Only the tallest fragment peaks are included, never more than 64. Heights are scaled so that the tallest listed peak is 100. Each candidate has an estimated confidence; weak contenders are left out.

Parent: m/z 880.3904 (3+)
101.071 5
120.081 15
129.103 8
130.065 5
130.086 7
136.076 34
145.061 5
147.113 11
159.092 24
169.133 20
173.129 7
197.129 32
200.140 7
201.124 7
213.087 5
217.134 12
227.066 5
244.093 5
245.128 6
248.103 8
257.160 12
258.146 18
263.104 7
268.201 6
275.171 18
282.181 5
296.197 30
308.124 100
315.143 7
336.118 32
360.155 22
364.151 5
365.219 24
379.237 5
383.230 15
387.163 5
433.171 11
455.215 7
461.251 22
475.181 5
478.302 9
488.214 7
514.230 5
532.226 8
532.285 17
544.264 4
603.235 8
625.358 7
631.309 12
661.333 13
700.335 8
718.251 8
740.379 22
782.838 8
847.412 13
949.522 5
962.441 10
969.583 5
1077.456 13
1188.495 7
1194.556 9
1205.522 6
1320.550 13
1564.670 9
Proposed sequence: (cam)-DYPVVSIEDPFDQDDWEAWQK
Estimated probability: 0.45
Alternatives: D(cam)YPVVSIEDPFDQDDWEAWQK (0.25)
Precursor neutral mass: 2638.149 Da
Labelled peaks (best match): immonium Q = 101.071, immonium F = 120.081, y1-H2O = 129.103, y1-NH3 = 130.086, immonium Y = 136.076, a1 = 145.061, y1 = 147.113, immonium W = 159.092, internal PV-CO = 169.133, internal SI-CO = 173.129, internal PV = 197.129, internal SI = 201.124, internal DP = 213.087, internal PF-CO = 217.134, internal DQ = 244.093, internal PF = 245.128, y2-H2O = 257.160, y2-NH3 = 258.146, internal FD = 263.104, y2 = 275.171, internal PVV = 296.197, a2 = 308.124, internal WQ = 315.143, b2 = 336.118, internal DPF = 360.155, internal PVVS = 383.230, internal WEA = 387.163, b3 = 433.171, internal IEDP = 455.215, y3 = 461.251, internal DPFD = 475.181, internal PFDQ = 488.214, b4-H2O = 514.230, y4 = 532.285, internal PVVSIE = 625.358, b5 = 631.309, y5 = 661.333, b6-H2O = 700.335, y12++ = 782.838, y6 = 847.412, y7 = 962.441, y8 = 1077.456, y9-NH3 = 1188.495, y9 = 1205.522, y10 = 1320.550, y12 = 1564.670

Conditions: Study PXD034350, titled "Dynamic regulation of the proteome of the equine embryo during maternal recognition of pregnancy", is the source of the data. Taxon: Equus caballus. Experimental condition: material: embryo (conceptus). The proteins underwent trypsin digestion. Fragmentation: HCD; instrument: Q Exactive HF.